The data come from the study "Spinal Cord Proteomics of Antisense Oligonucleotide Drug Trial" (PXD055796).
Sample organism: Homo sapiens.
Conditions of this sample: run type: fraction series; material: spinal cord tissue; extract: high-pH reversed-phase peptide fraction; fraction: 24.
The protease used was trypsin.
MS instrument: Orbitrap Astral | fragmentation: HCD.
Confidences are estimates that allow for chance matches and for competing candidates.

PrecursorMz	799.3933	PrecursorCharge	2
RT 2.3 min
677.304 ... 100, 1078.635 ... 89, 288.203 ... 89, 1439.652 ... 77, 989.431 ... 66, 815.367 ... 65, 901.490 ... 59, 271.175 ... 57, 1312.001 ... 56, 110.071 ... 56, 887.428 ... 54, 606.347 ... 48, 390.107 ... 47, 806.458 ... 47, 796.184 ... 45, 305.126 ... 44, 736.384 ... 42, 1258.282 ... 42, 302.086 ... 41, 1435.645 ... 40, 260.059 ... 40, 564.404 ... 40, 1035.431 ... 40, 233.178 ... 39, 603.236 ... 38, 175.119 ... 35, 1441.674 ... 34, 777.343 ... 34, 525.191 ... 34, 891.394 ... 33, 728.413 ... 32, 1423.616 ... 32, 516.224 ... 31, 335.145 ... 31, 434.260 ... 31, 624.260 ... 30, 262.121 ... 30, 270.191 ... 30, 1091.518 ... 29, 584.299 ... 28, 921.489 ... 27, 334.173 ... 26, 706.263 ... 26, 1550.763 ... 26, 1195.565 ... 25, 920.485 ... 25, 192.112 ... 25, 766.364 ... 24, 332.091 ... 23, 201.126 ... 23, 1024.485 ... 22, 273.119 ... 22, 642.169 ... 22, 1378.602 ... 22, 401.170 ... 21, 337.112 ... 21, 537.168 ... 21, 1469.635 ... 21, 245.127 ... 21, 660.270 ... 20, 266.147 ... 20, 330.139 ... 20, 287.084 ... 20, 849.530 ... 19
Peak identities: 677.304 -> y5 | 288.203 -> y2 | 271.175 -> y2-NH3 | 606.347 -> b3 | 390.107 -> DC[+57.0215]N internal | 806.458 -> b5 | 175.119 -> y1 | 891.394 -> y7 | 434.260 -> b1 | 270.191 -> y2-H2O | 921.489 -> b6 | 1195.565 -> b8 | 660.270 -> y5-NH3
Peptide call: [+304.2071]-EATTVDC[+57.0215]NDLR
Confidence: 99%
Precursor mass error: -1.1 ppm
Matched intensity: 25%
Cleavages seen: 8 of 10
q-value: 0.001
From protein: Leucine-rich repeat neuronal protein 1 (LRRN1, Q6UXK5)
Protein positions: 52-62
Organism: Homo sapiens